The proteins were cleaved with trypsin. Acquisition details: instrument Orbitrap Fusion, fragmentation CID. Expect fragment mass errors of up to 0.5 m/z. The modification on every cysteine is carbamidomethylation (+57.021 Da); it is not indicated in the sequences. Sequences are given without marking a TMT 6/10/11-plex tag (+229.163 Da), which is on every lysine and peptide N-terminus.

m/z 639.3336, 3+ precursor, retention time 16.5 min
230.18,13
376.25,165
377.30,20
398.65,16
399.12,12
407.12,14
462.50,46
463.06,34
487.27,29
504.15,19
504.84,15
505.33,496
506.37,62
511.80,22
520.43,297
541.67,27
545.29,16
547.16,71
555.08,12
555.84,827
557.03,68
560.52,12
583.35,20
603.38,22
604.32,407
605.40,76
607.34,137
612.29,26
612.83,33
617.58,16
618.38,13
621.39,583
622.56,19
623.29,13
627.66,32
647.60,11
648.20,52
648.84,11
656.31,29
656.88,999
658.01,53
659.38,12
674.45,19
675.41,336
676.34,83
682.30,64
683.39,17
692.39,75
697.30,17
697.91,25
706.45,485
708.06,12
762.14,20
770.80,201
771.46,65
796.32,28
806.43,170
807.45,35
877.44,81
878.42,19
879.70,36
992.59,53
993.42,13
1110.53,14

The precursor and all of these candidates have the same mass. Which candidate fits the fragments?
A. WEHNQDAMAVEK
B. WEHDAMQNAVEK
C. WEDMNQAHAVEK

Answer: A
Matching b and y ions: 21 for A, 13 for B and 11 for C.

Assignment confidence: high, 99%
Peak assignments:
y1 +K	376.25
y2 +E	505.33
y3 +V	604.32
y4 +A	675.41
y5 +M	806.43
y6 +A	877.44
y7 +D	992.59
b3 +WEH	682.30
b4 +N	796.32
b6^2+ +QD	520.43
b7 +A	1110.53
b7^2+	555.84
b8^2+ +M	621.39
b9^2+ +A	656.88
b10^2+ +V	706.45
b11^2+ +E	770.80
y2-18	487.27
b8-18^2+	612.29
y1 iso1	377.30
y2 iso1	506.37
y3 iso1	605.40
y4 iso1	676.34
b3 iso1	683.39
y5 iso1	807.45
y6 iso1	878.42
y7 iso1	993.42